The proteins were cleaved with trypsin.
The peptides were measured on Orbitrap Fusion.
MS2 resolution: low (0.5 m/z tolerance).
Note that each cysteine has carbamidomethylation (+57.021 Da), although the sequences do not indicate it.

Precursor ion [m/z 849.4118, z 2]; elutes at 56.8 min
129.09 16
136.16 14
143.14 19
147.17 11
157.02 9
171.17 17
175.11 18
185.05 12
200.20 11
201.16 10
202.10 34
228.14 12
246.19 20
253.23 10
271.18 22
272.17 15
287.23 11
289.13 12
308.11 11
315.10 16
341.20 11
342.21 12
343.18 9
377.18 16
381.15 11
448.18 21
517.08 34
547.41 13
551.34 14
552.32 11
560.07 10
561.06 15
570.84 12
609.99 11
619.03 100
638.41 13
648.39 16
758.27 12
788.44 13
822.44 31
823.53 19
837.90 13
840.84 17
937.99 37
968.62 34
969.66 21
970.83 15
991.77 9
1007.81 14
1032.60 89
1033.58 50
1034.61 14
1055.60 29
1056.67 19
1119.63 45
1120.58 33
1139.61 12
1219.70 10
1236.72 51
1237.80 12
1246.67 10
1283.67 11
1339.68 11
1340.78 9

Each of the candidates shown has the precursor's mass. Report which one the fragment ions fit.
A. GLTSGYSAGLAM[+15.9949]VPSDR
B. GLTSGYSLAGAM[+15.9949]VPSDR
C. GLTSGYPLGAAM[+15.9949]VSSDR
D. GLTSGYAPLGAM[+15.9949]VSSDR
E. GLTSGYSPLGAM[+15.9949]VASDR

GLTSGYSPLGAM[+15.9949]VASDR, listed as E. Looking at matched b and y ions, we get 9 for A, 9 for B, 7 for C, 8 for D and 12 for E.

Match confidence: 99%
Interpreted peaks: 136.16 immonium Y | 143.14 a2+ | 171.17 b2+ | 175.11 y1+ | 341.20 b4-H2O+ | 377.18 y3+ | 448.18 y4+ | 517.08 y10++ | 547.41 y5+ | 551.34 a6+ | 638.41 a7+ | 648.39 b7-H2O+ | 822.44 y8+ | 823.53 y8+ isotope | 1032.60 y10+ | 1033.58 y10+ isotope | 1119.63 y11+ | 1120.58 y11+ isotope | 1339.68 y13+ | 1340.78 y13+ isotope